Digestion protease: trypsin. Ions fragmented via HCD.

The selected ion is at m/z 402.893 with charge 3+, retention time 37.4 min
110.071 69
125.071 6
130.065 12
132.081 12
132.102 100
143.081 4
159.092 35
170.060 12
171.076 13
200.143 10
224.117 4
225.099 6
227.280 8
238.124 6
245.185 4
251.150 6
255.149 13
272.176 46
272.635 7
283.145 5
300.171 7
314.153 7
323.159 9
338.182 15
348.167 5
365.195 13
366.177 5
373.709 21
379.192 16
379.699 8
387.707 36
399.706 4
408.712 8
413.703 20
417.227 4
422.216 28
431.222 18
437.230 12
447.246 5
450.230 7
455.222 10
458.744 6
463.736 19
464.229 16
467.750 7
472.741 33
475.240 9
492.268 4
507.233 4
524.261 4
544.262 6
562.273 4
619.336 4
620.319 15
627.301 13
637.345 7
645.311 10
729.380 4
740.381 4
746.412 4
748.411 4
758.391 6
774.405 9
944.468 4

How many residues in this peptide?
10 residues.

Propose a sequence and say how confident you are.
WLHSLHSTLL
ID confidence: high

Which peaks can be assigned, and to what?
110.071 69 immonium H
125.071 6 ?
130.065 12 ?
132.081 12 ?
132.102 100 y1
143.081 4 ?
159.092 35 immonium W
170.060 12 ?
171.076 13 ?
200.143 10 ?
224.117 4 ?
225.099 6 int HS
227.280 8 ?
238.124 6 ?
245.185 4 y2
251.150 6 int LH
255.149 13 ?
272.176 46 a2
272.635 7 ?
283.145 5 ?
300.171 7 b2
314.153 7 ?
323.159 9 ?
338.182 15 int LHS
348.167 5 ?
365.195 13 ?
366.177 5 ?
373.709 21 ?
379.192 16 ?
379.699 8 ?
387.707 36 b6^2
399.706 4 ?
408.712 8 ?
413.703 20 ?
417.227 4 ?
422.216 28 b7-H2O^2
431.222 18 b7^2
437.230 12 b3
447.246 5 ?
450.230 7 ?
455.222 10 ?
458.744 6 ?
463.736 19 ?
464.229 16 ?
467.750 7 ?
472.741 33 b8-H2O^2
475.240 9 int HSLH
492.268 4 ?
507.233 4 ?
524.261 4 b4
544.262 6 ?
562.273 4 ?
619.336 4 b5-H2O
620.319 15 ?
627.301 13 ?
637.345 7 b5
645.311 10 ?
729.380 4 ?
740.381 4 ?
746.412 4 a6
748.411 4 ?
758.391 6 ?
774.405 9 b6
944.468 4 b8-H2O

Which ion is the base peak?
The ion y1 gives the peak at m/z 132.102; it corresponds to the last residue (L), charge 1+.

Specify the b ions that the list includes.
b2, b3, b4, b5, b6 and b7.

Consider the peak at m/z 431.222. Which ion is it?
You are looking at b7^2 at m/z 431.222, which corresponds to the first 7 residues (WLHSLHS), charge 2+.